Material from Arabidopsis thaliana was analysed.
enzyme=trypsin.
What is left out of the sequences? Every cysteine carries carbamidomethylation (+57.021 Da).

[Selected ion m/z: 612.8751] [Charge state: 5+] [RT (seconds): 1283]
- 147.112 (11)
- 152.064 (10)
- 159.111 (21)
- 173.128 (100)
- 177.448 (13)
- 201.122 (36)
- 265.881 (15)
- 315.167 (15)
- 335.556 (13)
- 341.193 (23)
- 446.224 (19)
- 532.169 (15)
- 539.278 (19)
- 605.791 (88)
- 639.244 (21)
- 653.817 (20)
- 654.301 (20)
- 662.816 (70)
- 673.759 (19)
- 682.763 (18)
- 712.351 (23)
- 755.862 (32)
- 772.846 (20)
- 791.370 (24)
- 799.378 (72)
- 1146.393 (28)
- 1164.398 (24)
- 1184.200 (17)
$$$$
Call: TVNYDSHDETDSVSSVNPDNGKDKDHGK
Est. probability: 90%
Modifications: none
Molecular formula: C124H190N38O53
Monoisotopic mass: 3059.3340 Da
Error: +1.7 ppm
Intensity explained: 68%
Bonds covered: 11 of 27
Peaks accounted for: y1 (147.112) | a2 (173.128) | b2 (201.122) | b3 (315.167) | y3 (341.193) | y11 2+ (605.791) | b11 2+ (639.244) | y12-NH3 2+ (654.301) | y12 2+ (662.816) | b12-H2O 2+ (673.759) | b12 2+ (682.763) | y13 2+ (712.351) | y14 2+ (755.862) | y15 2+ (799.378)